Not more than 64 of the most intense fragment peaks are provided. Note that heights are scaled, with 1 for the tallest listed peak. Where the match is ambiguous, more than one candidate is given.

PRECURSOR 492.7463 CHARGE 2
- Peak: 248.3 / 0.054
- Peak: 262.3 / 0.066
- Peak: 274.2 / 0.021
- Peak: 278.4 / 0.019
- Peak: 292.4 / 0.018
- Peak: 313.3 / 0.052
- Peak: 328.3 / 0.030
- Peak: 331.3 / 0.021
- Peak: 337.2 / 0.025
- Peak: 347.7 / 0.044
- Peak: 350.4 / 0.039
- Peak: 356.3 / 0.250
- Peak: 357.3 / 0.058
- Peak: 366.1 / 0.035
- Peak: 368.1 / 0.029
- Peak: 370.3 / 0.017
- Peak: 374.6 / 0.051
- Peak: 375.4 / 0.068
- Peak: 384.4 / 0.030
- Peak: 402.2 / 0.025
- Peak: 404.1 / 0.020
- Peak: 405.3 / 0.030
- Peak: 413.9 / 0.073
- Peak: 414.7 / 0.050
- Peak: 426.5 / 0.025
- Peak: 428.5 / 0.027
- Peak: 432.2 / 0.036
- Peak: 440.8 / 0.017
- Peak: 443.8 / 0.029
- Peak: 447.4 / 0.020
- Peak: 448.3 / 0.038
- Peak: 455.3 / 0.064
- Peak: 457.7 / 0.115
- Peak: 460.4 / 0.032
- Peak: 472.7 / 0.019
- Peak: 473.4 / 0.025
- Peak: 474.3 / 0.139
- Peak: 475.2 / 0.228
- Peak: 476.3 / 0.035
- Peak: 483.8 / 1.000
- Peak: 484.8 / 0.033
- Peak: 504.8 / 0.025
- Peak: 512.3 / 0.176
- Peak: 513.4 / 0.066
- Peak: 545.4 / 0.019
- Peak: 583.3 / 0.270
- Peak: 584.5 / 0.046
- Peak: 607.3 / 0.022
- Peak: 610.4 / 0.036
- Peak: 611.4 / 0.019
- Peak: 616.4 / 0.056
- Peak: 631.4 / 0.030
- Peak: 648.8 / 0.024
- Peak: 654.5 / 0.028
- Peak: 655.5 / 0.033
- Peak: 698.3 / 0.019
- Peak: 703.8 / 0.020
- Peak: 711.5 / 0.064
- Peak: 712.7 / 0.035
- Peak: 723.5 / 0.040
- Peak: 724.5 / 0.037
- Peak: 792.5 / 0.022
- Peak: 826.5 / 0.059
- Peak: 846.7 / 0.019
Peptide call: ASDGAAHLSR (99%)
PTMs: none; Mass error: -0.4 ppm; Bond coverage: 8 of 9; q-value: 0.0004; Neutral mass: 983.478 Da
Annotated peaks:
262.3 y2
274.2 b3
331.3 b4
356.3 y7^2+
375.4 y3
402.2 b5
455.3 b6-H2O
457.7 y9^2+
473.4 b6
483.8 precursor-H2O^2+
512.3 y4
513.4 y4 13C
583.3 y5
584.5 y5 13C
610.4 b7
654.5 y6
711.5 y7
712.7 y7 13C
723.5 b8
792.5 b9-H2O
826.5 y8

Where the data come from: Species in the dataset: Bathymodiolus thermophilus and Bathymodiolus azoricus. Peptides were generated by digestion with trypsin. Fragment tolerance: 0.5 m/z.